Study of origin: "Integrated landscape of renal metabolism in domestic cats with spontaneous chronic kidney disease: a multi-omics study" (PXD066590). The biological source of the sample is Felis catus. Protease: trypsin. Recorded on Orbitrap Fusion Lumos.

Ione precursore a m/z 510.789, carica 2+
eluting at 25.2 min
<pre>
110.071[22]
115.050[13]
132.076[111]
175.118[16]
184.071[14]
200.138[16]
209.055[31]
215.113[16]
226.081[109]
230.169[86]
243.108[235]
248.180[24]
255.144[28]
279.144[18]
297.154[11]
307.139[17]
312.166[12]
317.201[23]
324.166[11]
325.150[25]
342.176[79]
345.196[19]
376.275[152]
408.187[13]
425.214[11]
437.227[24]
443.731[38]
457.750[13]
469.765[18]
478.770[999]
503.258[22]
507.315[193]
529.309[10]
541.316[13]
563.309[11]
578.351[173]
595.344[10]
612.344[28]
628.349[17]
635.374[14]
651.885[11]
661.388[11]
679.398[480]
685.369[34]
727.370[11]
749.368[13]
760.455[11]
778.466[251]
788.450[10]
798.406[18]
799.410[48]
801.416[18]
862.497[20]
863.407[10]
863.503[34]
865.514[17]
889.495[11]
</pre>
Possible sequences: {"NQVTAMK[TMT6plex]": "99%"}
Mods: a TMT 6/10/11-plex tag on K7; Share of listed intensity explained: 50%; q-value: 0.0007; Species: Felis catus; Observed mass: 1019.563 Da; Stretches of unproven order: N1-Q2
Fragment ions: y4 = 679.398, y5 = 778.466, b2 = 243.108, y2 = 507.315, y3 = 578.351, y1 = 376.275, b2-NH3 = 226.081, intact tag = 230.169, b3 = 342.176, b3-NH3 = 325.150, a2 = 215.113, y5-H2O = 760.455, y6-NH3 = 889.495, y4-H2O = 661.388, b3-H2O = 324.166, b4-H2O = 425.214